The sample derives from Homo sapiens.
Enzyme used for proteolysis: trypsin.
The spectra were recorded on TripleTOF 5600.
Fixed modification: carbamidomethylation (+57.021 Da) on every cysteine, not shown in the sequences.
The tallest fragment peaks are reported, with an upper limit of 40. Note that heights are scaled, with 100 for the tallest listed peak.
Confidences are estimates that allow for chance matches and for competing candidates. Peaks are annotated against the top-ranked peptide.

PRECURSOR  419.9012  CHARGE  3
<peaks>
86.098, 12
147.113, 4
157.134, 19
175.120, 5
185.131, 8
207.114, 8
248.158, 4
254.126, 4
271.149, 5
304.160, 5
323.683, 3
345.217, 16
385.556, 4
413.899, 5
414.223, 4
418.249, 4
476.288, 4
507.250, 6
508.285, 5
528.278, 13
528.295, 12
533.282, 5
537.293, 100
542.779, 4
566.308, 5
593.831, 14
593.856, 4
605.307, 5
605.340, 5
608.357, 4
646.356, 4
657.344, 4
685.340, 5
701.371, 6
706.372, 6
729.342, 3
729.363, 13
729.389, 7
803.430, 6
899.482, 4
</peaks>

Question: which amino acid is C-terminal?
Lysine, symbol K.

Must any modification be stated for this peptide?
None.

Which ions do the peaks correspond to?
- 537.293: y9++
- 157.134: a2
- 345.217: y3
- 593.831: y10++
- 528.278: y9-H2O++
- 86.098: imm. L/I
- 185.131: b2
- 706.372: y6
- 803.430: y7
- 508.285: y4
- 413.899: parent-H2O+++
- 147.113: y1
- 248.158: y2
- 414.223: parent-NH3+++

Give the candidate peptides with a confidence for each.
ALNRPPTYPTK (0.99)

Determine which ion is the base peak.
m/z 537.293 is identified as y9++, representing the last 9 residues (NRPPTYPTK), charge 2+.